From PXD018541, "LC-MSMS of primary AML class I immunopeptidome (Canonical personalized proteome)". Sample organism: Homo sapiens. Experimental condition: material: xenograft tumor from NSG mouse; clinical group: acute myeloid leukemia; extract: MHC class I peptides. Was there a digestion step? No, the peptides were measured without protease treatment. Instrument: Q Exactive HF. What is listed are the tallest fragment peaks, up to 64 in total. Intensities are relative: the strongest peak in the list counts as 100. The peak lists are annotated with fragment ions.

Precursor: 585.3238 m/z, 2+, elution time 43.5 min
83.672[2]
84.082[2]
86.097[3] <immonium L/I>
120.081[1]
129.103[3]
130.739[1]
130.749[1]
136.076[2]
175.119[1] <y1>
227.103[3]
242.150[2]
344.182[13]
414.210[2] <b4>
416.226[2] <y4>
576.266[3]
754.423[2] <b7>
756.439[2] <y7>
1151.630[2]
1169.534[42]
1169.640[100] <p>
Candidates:
- ARADNLIPGSR (confidence 0.90)
Mods: none | Calculated monoisotopic mass: 1168.6313 Da | Intensity explained: 60% | Backbone bonds with an ion: 3 of 10 | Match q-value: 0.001 | Protein: Inositol-3-phosphate synthase 1 (ISYNA1, Q9NPH2) | Organism: Homo sapiens | Measured neutral mass: 1168.633 Da | Stretches of unproven order: A1-D4, N5-I7, P8-S10